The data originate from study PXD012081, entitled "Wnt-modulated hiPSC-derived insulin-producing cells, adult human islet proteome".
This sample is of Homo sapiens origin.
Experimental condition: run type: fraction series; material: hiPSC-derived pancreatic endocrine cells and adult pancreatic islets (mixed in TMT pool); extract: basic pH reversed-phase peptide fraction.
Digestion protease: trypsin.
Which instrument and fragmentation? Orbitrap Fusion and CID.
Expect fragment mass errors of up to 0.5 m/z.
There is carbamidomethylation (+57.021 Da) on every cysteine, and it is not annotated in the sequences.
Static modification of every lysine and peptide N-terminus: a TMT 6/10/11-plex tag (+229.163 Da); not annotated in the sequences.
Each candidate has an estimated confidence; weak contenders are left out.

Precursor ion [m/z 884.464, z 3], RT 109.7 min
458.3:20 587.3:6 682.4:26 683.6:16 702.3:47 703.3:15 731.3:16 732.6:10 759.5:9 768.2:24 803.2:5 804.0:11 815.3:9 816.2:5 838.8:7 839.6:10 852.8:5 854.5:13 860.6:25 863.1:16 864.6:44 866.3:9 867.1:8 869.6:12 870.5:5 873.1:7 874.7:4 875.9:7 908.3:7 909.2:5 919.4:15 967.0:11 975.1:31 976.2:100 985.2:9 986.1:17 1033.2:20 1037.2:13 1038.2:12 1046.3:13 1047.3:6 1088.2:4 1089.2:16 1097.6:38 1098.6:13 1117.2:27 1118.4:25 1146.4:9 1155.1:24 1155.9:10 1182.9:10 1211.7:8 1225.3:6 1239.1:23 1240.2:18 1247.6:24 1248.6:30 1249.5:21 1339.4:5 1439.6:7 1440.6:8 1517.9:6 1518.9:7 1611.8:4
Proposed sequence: LDEDLCAAPANGGNVSRPPVTLR
Reliability: secure
Modifications: only the fixed ones; Elemental formula: C109[13C]4H188N33[15N]O37S; Calculated monoisotopic mass: 2650.3700 Da; Explained intensity: 34%; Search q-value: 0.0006; Source protein: Poly(rC)-binding protein 4 (PCBP4, P57723); Organism: Homo sapiens; Neutral mass: 2650.370 Da
Peak annotations: 458.3 = b2, 587.3 = b3, 682.4 = y6, 702.3 = b4, 703.3 = b4 isotope, 768.2 = y15++, 815.3 = b5, 816.2 = b5 isotope, 919.4 = y18++, 975.1 = y19++ or b6, 1033.2 = y20++, 1046.3 = b7, 1047.3 = b7 isotope, 1097.6 = y21++, 1155.1 = y22++, 1182.9 = b21++, 1239.1 = b22++, 1439.6 = b12-NH3